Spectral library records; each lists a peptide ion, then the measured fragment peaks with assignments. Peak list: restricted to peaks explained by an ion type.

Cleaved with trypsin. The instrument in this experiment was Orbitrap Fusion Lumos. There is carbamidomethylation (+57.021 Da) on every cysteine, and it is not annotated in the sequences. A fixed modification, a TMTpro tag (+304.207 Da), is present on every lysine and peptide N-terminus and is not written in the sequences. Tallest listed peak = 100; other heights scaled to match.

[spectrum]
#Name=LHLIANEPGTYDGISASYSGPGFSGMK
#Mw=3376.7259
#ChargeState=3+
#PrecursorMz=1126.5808
#  M/Z  rel. int.  Ion
1  1095.647  100  b7
2  726.413  75  y4
3  781.524  59  b4
4  668.441  55  b3
5  1027.555  54  y7
6  639.381  53  y3
7  451.319  46  y1
8  555.357  44  b2
9  1084.578  44  y8
10  1171.608  42  y9
11  843.443  39  b13++
12  548.327  38  b7++
13  852.561  34  b5
14  966.604  33  b6
15  514.281  27  y7++
16  534.218  26  internal PGTYD
17  418.298  25  b1
18  666.882  25  b10-H2O++
19  873.481  18  y5
20  814.932  16  b12++
21  582.360  16  y2
22  934.497  16  b15-H2O++
23  930.502  15  y6
24  334.724  14  b3++
25  1421.701  14  y11
26  1334.670  14  y10
27  591.239  13  internal PGTYDG
28  1579.770  13  y13
29  675.888  12  b10++
30  1067.655  11  a7
31  426.785  11  b5++
32  483.805  11  b6++
33  542.792  10  y8++
34  834.935  10  b13-NH3++
35  391.266  10  b4++
36  899.984  9  b14++
37  640.446  9  a3
Confidence in the match: 99%